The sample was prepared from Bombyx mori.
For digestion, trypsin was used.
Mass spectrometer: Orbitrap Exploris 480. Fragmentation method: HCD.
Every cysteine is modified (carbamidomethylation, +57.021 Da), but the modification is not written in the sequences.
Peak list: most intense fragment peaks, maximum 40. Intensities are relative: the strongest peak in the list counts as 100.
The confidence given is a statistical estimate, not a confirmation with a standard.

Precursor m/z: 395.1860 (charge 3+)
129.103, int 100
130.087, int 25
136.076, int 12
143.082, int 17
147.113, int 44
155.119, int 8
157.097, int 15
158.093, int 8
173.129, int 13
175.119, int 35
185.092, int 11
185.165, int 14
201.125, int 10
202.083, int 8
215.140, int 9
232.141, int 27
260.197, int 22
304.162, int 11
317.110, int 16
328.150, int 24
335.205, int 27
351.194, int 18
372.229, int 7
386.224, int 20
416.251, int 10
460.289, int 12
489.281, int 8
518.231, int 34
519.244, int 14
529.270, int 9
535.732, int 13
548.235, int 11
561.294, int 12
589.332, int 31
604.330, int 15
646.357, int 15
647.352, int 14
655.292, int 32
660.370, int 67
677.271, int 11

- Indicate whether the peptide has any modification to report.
  No, nothing to report.

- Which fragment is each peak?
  {"y(1) +R": 175.119, "y(2) +G": 232.141, "y(5) +GND": 518.231, "y(6) +H": 655.292, "y(6)^2": 328.150, "y(10)^2": 535.732, "b(2) +LS": 201.125, "b(5) +NDV": 529.270, "y(1)-NH3": 158.093, "a(2)": 173.129, "internal SND": 317.110}

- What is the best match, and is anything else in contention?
  LSNDVHGNDGR
Conf.: very strong

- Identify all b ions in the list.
  b2 and b5.

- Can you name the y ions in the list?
  y1, y2, y5, y6 and y10.